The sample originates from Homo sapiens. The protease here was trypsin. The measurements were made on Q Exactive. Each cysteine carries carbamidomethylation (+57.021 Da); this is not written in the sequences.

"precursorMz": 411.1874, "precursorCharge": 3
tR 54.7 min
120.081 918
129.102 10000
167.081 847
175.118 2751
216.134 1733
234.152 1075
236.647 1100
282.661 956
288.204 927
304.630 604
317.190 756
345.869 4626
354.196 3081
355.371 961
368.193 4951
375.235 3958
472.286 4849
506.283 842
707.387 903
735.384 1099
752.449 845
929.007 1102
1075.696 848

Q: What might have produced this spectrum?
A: SKLS(+79.97)PS(+79.97)PSLR
Confidence: 0.95

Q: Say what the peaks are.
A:
175.118	y_1
216.134	b_2
236.647	y_4²⁺
288.204	y_2
375.235	y_3
472.286	y_4

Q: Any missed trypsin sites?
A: 1, namely after K2.